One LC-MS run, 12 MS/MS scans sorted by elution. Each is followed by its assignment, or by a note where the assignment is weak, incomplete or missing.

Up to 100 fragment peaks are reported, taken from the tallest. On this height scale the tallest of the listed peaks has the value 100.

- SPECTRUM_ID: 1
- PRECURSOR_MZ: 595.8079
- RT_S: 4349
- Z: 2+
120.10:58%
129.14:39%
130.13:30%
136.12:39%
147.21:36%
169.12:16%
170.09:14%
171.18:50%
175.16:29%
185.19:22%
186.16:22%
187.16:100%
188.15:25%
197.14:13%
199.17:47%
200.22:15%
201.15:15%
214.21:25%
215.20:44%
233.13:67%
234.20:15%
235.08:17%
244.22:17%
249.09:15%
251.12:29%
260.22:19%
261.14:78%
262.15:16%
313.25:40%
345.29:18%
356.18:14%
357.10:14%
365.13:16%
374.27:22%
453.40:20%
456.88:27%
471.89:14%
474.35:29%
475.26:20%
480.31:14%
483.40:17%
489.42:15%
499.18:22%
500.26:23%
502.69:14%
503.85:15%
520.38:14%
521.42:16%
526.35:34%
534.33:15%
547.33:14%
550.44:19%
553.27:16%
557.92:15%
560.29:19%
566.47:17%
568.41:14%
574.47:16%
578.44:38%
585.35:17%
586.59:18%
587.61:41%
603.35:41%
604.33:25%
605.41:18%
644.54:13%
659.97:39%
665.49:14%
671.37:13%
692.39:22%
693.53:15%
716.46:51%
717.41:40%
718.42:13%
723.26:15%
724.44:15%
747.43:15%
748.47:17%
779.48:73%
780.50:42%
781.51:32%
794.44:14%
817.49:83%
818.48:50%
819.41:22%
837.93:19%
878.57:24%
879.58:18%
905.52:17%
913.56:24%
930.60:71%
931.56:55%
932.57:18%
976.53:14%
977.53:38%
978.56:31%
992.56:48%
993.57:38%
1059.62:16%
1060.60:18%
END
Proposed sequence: MELTLEEAVR (0.99)
Labelled peaks: y1 (175.16), a2 (233.13), b2 (261.14), y3 (345.29), b3-H2O (356.18), b3 (374.27), y4 (474.35), b4 (475.26), y5-H2O (585.35), y5 (603.35), y6 (716.46), y7 (817.49), y7 iso1 (818.48), y8-NH3 (913.56), y8 (930.60), y9 (1059.62)

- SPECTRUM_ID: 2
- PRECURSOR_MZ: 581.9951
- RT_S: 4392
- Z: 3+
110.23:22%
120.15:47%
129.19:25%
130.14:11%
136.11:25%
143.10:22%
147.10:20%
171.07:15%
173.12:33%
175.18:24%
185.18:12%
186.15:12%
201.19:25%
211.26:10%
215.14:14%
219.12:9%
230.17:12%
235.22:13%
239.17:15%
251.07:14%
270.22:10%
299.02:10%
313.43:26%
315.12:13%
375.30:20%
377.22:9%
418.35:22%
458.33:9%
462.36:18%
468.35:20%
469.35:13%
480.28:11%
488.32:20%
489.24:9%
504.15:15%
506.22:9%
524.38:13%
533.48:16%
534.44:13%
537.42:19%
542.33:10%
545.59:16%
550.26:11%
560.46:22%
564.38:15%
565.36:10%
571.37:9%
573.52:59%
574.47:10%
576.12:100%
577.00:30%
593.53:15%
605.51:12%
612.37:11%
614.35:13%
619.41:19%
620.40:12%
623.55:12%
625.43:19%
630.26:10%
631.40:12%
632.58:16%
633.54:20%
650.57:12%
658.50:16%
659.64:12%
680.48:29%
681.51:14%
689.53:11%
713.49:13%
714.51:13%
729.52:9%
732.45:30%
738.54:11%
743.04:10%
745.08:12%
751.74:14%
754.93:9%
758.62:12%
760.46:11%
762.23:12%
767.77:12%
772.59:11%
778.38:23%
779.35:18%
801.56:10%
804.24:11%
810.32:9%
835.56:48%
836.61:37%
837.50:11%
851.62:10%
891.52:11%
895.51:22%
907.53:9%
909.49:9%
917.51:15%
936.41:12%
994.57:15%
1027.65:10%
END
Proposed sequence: HTQLLGQMPLHISLR (0.99)
Labelled peaks: b2^2+ (120.15), y1 (175.18), b2 (239.17), y2-H2O (270.22), y3 (375.30), y7^2+ (418.35), b4 (480.28), y4 (488.32), y4 iso1 (489.24), b10^2+ (560.46), y5 (625.43), y12^2+ (689.53), y6 (738.54), b7 (778.38), y14^2+ (804.24), y7 (835.56), b8 (909.49)

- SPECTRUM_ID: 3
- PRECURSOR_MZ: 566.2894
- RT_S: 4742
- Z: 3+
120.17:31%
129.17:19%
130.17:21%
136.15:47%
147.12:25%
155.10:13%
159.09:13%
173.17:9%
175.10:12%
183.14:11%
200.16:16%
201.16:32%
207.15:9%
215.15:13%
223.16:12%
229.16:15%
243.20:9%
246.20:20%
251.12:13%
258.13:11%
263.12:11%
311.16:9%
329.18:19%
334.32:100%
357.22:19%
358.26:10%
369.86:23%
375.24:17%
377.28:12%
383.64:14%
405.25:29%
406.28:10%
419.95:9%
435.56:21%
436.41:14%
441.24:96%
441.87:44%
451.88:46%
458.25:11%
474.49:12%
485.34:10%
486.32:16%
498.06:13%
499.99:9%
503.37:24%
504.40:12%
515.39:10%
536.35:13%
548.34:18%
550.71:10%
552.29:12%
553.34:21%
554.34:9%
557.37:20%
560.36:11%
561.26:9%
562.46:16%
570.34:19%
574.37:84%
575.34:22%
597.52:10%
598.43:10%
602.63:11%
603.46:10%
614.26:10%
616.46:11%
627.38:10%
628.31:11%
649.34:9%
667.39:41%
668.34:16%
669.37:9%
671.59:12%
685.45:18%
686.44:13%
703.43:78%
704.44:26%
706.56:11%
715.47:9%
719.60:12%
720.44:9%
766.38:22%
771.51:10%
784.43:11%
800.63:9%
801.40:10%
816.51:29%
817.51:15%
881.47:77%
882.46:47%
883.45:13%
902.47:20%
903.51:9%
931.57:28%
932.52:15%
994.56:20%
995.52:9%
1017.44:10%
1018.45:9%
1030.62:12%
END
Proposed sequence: PGIHFDVDLEAQEVK (0.99)
Labelled peaks: immonium F (120.17), y1-H2O (129.17), y1-NH3 (130.17), y1 (147.12), b2 (155.10), y2 (246.20), b6^2+ (334.32), y3 (375.24), b4 (405.25), b4 iso1 (406.28), b8^2+ (441.24), y4-H2O (485.34), y4-NH3 (486.32), b9^2+ (498.06), y4 (503.37), b5 (552.29), y5-NH3 (557.37), b10^2+ (562.46), y5 (574.37), y5 iso1 (575.34), b6-H2O (649.34), b6 (667.39), b6 iso1 (668.34), y6-H2O (685.45), y6 (703.43), y6 iso1 (704.44), y12^2+ (715.47), b7 (766.38), y14^2+ (800.63), y7 (816.51), y7 iso1 (817.51), b8 (881.47), b8 iso1 (882.46), y8 (931.57), y8 iso1 (932.52), b9 (994.56), b9 iso1 (995.52), y9 (1030.62)

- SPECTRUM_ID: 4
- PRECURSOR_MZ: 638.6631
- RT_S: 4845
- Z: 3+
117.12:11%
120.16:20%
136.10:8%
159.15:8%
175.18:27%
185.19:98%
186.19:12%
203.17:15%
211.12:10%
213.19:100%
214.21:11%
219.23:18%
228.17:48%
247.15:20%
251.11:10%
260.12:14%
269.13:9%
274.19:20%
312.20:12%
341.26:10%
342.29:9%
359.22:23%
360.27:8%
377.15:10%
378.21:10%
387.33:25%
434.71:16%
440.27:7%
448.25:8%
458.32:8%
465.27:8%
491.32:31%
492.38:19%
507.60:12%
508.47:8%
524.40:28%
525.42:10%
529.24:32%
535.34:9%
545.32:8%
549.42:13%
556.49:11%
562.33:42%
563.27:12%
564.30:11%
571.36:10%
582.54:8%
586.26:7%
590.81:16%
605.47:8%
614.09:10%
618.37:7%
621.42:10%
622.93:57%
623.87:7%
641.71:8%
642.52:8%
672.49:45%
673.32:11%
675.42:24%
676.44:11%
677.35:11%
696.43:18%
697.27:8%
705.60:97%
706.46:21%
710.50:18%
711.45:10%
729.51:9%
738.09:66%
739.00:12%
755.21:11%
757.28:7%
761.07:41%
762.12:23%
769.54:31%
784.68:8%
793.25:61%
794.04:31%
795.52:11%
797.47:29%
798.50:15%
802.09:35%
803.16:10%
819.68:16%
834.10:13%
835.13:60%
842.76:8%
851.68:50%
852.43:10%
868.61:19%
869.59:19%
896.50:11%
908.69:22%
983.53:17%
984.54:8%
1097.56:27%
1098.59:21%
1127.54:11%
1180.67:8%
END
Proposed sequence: VLVQMVM(ox)NDASWHLVR (0.99)
Labelled peaks: immonium W (159.15), y1 (175.18), a2 (185.19), b2 (213.19), y2 (274.19), b3 (312.20), y3 (387.33), b4 (440.27), y4 (524.40), y4 iso1 (525.42), y9^2+ (549.42), b5 (571.36), y10^2+ (622.93), y11^2+ (672.49), y5 (710.50), y5 iso1 (711.45), y12^2+ (738.09), y6 (797.47), y6 iso1 (798.50), y13^2+ (802.09), y14^2+ (851.68), y7 (868.61), y8 (983.53), y8 iso1 (984.54), y9 (1097.56), y9 iso1 (1098.59)

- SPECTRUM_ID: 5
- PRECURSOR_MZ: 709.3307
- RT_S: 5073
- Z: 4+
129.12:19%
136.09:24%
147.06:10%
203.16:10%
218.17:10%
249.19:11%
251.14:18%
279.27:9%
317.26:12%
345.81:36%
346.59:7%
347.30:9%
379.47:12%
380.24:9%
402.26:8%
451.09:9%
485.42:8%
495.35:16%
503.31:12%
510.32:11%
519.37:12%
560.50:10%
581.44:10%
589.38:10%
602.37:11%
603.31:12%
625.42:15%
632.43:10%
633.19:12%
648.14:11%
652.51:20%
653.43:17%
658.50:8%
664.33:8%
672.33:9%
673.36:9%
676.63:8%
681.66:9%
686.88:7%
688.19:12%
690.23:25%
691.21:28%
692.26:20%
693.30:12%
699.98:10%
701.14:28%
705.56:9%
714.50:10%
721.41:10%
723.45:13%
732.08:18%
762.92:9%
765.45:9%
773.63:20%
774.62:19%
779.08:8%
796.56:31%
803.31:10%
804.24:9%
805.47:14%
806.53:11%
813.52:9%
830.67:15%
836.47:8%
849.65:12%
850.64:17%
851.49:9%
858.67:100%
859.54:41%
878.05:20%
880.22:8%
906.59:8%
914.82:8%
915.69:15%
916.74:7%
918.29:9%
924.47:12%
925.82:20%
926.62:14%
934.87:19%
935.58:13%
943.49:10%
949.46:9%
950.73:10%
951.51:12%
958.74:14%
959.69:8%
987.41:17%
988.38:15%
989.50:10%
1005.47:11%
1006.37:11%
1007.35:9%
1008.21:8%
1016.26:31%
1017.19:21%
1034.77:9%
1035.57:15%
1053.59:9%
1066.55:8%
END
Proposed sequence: HCM[+15.9949]MNGLDSIGLTLQHDDAIAAYEAK as its M+1 isotope (0.50); HCMM[+15.9949]NGLDSIGLTLQHDDAIAAYEAK as its M+1 isotope (0.35)
Localization is not certain.
Labelled peaks for the first candidate: y1-H2O (129.12), immonium Y (136.09), y1 (147.06), y2 (218.17), b5^2+ (317.26), b6^2+ (345.81), y3 (347.30), b7^2+ (402.26), b9^2+ (503.31), y4 (510.32), y5 (581.44), b5 (633.19), y6 (652.51), b6 (690.23), y7 (765.45), y14^2+ (773.63), b7 (803.31), y8 (836.47), y16^2+ (858.67), b8 (918.29), y9 (951.51), y18^2+ (958.74), b9 (1005.47), y19^2+ (1016.26), y10 (1066.55)

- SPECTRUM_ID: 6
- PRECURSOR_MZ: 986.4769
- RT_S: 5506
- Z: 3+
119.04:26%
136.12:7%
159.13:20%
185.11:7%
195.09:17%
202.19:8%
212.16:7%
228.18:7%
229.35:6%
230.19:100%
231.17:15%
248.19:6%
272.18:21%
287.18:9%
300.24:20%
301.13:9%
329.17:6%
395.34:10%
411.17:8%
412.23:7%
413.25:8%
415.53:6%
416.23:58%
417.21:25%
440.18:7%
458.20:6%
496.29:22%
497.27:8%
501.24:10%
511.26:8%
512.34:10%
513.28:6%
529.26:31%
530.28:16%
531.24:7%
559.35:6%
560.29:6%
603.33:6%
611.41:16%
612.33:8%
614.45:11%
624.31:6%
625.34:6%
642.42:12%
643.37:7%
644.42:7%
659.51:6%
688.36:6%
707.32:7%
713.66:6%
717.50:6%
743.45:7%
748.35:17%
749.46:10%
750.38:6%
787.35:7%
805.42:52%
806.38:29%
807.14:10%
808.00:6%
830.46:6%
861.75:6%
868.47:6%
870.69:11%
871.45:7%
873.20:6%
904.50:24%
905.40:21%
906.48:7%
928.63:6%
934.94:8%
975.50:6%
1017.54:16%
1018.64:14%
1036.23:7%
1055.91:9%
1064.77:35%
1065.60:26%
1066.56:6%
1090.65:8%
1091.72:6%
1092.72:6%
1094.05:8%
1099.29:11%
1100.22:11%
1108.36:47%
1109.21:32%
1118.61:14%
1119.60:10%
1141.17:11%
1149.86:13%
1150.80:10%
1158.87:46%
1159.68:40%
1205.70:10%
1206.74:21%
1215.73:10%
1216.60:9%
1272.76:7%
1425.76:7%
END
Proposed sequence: HHGGAALPSSSVNTPW(ox)HDRKATQTEEK (0.45); HHGGAALPSSSVNTPWH(ox)DRKATQTEEK (0.05); other (0.50)
Localization is not certain.
Labelled peaks for the first candidate: b4^2+ (195.09), b10^2+ (458.20), y10^2+ (603.33), b15^2+ (707.32), y9 (1090.65), y9 iso1 (1091.72), y10 (1205.70), b13 (1215.73), b13 iso1 (1216.60)

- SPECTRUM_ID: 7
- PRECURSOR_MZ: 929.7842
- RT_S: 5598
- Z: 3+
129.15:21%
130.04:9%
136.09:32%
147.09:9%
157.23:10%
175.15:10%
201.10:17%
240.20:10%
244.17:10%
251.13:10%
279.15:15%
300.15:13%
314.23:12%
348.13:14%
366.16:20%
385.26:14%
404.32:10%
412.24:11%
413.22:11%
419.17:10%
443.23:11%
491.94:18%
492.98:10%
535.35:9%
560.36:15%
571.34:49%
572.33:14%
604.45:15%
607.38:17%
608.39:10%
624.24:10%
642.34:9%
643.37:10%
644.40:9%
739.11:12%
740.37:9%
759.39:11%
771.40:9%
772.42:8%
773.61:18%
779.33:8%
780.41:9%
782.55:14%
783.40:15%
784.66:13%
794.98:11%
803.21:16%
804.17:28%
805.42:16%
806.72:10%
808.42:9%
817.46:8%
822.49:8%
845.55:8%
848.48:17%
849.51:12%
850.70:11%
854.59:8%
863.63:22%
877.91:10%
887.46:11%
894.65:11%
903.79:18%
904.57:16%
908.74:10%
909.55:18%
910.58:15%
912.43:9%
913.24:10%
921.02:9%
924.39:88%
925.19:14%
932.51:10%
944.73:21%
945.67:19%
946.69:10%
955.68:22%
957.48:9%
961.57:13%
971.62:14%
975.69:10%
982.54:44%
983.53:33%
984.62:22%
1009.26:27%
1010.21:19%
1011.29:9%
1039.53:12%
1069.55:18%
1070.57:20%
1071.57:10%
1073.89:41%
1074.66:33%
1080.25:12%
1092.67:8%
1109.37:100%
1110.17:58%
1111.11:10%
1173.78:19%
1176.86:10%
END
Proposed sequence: EALEKAEEAGVDLVEISPNAEPPVCR with a sodium ion in place of a proton (+21.982 Da); the site is not settled (0.40); other (0.60)
Labelled peaks: y1 (175.15), b2 (201.10), b3 (314.23), b4 (443.23), y5 or b5 (571.34), b6 (642.34), b14^2+ (739.11), y7 or b7 (771.40), b17^2+ (903.79), y18^2+ (944.73), b9 (971.62), y9 (982.54), y9 iso1 (983.53), y19^2+ or b19^2+ (1009.26), y10 (1069.55), y20^2+ (1073.89), y21^2+ or b21^2+ (1109.37)

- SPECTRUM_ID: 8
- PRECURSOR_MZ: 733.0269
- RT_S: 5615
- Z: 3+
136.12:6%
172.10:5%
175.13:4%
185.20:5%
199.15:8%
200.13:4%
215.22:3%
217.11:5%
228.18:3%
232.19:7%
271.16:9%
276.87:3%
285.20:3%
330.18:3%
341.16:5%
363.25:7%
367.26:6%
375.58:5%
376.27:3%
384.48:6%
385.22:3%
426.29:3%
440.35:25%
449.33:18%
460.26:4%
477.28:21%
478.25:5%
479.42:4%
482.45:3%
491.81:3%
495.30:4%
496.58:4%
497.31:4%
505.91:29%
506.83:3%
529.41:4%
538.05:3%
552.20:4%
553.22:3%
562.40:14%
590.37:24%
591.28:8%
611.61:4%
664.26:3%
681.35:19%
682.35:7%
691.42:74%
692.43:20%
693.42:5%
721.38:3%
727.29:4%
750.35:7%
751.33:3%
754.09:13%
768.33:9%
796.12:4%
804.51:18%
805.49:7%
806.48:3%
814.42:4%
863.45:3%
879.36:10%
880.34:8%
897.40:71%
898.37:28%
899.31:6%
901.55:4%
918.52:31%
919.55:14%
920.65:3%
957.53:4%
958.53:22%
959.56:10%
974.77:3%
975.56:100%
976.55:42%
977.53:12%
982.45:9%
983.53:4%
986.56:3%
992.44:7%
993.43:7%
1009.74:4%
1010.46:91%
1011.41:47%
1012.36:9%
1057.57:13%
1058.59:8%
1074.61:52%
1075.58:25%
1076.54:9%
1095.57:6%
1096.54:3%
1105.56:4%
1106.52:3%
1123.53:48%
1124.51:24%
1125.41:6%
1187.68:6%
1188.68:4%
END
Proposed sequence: HN(deam)NQGESELIVGNLTLNMGR (0.70); HNN(deam)QGESELIVGNLTLNMGR (0.25)
Localization is not certain.
Labelled peaks for the first candidate: y1 (175.13), y2 (232.19), y3 (363.25), b3 (367.26), b8^2+ (449.33), y4 (477.28), b4 (495.30), b9^2+ (505.91), b5 (552.20), b10^2+ (562.40), y5 (590.37), y5 iso1 (591.28), b6-NH3 (664.26), b6 (681.35), b6 iso1 (682.35), y6 (691.42), y6 iso1 (692.43), b14^2+ (754.09), b7 (768.33), y7 (804.51), y7 iso1 (805.49), b8-H2O (879.36), b8 (897.40), b8 iso1 (898.37), y8-NH3 (901.55), y8 (918.52), y8 iso1 (919.55), y9-H2O (957.53), y9-NH3 (958.53), y9-NH3 iso1 (959.56), y9 (975.56), y9 iso1 (976.55), a9 (982.45), b9-H2O (992.44), b9-NH3 (993.43), b9 (1010.46), b9 iso1 (1011.41), y10-NH3 (1057.57), y10-NH3 iso1 (1058.59), y10 (1074.61), y10 iso1 (1075.58), b10-H2O (1105.56), b10 (1123.53), b10 iso1 (1124.51), y11 (1187.68), y11 iso1 (1188.68)

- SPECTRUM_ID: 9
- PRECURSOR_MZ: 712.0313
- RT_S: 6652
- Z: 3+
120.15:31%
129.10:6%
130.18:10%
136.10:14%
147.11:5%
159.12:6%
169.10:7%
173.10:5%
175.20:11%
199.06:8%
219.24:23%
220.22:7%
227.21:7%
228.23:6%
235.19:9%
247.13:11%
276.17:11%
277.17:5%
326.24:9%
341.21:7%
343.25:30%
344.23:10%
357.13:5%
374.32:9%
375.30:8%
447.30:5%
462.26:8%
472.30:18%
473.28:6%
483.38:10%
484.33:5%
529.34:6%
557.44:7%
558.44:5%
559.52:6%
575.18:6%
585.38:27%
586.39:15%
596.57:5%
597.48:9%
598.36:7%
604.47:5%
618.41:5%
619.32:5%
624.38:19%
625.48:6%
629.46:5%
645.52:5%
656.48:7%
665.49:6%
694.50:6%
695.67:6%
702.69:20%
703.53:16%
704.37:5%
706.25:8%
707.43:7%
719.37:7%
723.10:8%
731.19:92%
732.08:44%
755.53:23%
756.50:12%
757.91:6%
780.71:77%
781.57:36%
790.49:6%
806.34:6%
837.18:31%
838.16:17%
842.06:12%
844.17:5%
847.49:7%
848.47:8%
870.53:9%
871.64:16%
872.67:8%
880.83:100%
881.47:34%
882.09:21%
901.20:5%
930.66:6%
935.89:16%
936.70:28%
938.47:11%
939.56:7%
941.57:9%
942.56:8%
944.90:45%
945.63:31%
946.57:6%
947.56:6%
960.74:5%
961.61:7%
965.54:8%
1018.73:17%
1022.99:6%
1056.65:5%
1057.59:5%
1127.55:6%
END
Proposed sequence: VFQSLVGPDLDADGLLEPAR with a sodium ion in place of a proton (+21.982 Da); the site is not settled (0.90)
Labelled peaks: immonium F (120.15), y1 (175.20), a2 (219.24), b2 (247.13), y3-NH3 (326.24), y3 (343.25), b4 (462.26), y4 (472.30), y4 iso1 (473.28), b9^2+ (483.38), b5-H2O (557.44), y5 (585.38), b11^2+ (597.48), b6-H2O (656.48), y13^2+ (702.69), y14^2+ (731.19), y7 (755.53), y7 iso1 (756.50), y15^2+ (780.71), y16^2+ (837.18), y8 (870.53), y17-H2O^2+ (871.64), y17^2+ (880.83), y9 (941.57), b18^2+ or y18^2+ (944.90), b9 (965.54), y10 (1056.65)

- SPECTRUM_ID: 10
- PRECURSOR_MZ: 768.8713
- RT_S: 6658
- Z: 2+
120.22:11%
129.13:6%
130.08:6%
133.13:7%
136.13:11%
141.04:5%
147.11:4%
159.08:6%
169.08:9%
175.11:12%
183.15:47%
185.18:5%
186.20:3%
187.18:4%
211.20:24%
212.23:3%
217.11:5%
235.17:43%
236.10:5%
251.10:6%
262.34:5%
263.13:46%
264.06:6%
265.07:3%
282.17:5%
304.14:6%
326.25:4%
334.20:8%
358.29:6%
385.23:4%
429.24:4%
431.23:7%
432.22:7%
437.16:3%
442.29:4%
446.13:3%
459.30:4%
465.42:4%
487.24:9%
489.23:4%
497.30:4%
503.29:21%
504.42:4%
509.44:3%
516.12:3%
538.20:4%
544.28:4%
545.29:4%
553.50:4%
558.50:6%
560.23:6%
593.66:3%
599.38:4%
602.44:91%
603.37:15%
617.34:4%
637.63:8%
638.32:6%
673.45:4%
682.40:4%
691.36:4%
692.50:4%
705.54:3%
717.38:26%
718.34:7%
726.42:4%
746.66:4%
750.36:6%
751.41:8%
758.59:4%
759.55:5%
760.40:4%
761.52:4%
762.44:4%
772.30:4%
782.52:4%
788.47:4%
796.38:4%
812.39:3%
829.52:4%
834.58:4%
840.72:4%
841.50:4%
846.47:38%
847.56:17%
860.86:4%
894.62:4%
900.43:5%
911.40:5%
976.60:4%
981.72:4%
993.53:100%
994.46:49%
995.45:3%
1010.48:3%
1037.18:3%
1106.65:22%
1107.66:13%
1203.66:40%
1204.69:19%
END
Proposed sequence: N(deam)FAPIFEDVAQER (0.98)
Labelled peaks: immonium F (120.22), y1 (175.11), a2 (235.17), b2 (263.13), y2 (304.14), b3 (334.20), b4 (431.23), y3 (432.22), y4 (503.29), y4 iso1 (504.42), b5 (544.28), y5 (602.44), y5 iso1 (603.37), b6-H2O (673.45), b6 (691.36), y6 (717.38), y6 iso1 (718.34), y7 (846.47), y7 iso1 (847.56), y8 (993.53), y8 iso1 (994.46), y9 (1106.65), y9 iso1 (1107.66), y10 (1203.66), y10 iso1 (1204.69)

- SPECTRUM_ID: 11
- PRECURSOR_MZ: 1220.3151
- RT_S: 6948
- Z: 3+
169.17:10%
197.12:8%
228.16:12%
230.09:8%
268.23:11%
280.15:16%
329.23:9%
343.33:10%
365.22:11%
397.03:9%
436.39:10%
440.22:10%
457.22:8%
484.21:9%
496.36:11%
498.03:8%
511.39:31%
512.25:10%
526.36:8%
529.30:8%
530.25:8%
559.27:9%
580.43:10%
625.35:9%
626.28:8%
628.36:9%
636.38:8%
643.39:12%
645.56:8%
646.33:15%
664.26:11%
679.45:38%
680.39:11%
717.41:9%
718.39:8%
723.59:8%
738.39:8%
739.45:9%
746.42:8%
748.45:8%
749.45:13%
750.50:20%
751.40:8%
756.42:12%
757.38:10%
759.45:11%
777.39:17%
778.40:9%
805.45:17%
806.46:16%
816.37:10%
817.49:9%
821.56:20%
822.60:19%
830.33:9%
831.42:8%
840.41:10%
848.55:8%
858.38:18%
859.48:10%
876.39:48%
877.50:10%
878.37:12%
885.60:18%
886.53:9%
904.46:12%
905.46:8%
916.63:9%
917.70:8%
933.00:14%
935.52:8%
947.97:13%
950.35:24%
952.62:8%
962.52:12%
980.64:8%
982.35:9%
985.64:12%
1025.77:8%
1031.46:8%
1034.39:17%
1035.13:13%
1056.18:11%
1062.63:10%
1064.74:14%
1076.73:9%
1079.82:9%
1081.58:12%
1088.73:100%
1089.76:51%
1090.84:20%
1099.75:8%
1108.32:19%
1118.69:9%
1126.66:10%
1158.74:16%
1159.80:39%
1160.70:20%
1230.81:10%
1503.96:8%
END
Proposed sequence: TN(deam)SSSSVLVGPLFGSSAPAPVTVGNTAAPAVAAPAPAPVK (0.85); other (0.15)
Labelled peaks: y2-H2O (228.16), y3 (343.33), y11^2+ (496.36), y5 (511.39), y5 iso1 (512.25), y13^2+ (580.43), b7-H2O (646.33), b7 (664.26), y7 (679.45), y7 iso1 (680.39), y16^2+ (723.59), a8 (749.45), y8 (750.50), y8 iso1 (751.40), b8 (777.39), b8 iso1 (778.40), y9 (821.56), a9 (848.55), b9 (876.39), b9 iso1 (877.50), y21^2+ (950.35), y22^2+ (985.64), y23^2+ (1034.39), y12 (1088.73), y12 iso1 (1089.76), y13 (1159.80), y13 iso1 (1160.70), y14 (1230.81)

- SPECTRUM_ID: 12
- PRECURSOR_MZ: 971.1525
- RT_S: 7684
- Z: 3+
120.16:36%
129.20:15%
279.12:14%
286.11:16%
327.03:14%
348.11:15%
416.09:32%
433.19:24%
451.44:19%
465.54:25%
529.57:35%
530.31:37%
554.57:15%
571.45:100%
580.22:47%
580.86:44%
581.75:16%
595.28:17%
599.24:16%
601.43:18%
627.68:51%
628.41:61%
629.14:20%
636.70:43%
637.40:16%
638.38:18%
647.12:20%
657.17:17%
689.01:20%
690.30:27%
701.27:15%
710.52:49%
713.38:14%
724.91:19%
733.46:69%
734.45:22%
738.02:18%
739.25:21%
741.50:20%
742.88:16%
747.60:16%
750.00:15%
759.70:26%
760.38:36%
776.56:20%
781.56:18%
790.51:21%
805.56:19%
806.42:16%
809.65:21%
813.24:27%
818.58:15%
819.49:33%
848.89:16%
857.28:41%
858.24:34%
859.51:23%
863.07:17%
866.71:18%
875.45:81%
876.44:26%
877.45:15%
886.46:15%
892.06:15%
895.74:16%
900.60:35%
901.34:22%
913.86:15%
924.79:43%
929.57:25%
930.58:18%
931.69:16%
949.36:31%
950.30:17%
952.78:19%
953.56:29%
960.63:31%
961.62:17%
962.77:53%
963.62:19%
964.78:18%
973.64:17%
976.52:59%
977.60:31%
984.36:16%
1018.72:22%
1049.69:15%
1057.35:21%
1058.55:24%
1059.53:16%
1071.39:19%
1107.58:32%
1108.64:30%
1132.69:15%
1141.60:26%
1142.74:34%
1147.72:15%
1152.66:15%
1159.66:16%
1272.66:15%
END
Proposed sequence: LAGTGEMVAEVTERAMRGELDFTASLR as its M+1 isotope (0.35); other (0.65)
Labelled peaks: immonium F (120.16), b25^3+ (875.45), y17^2+ (976.52), b11 (1058.55), b11 iso1 (1059.53), b12-H2O (1141.60), b12 (1159.66)

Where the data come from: The proteins underwent trypsin digestion. Fragmentation: HCD; instrument: Orbitrap Fusion. Fragments were measured at unit resolution, so match them within 0.5 m/z.